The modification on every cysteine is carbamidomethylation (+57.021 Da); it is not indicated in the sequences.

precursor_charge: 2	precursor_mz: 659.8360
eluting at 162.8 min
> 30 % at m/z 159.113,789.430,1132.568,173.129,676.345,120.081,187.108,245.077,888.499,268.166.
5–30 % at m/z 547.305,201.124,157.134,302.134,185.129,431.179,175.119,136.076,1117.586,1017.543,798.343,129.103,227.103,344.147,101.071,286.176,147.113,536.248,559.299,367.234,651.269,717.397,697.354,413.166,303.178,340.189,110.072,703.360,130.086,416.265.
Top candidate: SVDEVLEMLQR, 99%
Theoretical neutral mass: 1317.6599 Da
Error: -1.8 ppm
Bonds covered: 9 of 10
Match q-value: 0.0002
Neutral mass: 1317.657 Da
Specificity: one end was not made by the enzyme
Peak assignments:
y1: 175.119
y2: 303.178
y3: 416.265
y4: 547.305
y5: 676.345
y6: 789.430
y7: 888.499
y8: 1017.543
y9: 1132.568
b2: 187.108
b3: 302.134
b4: 431.179
b4-H2O: 413.166
a2: 159.113
int(DE): 245.077
int(VDE): 344.147
imm. Q: 101.071

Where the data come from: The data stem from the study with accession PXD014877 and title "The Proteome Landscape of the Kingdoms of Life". The sample: organism: Gallus gallus; fraction: high-pH fraction 7. Proteolysis was carried out with trypsin. Instrument: Q Exactive, HCD.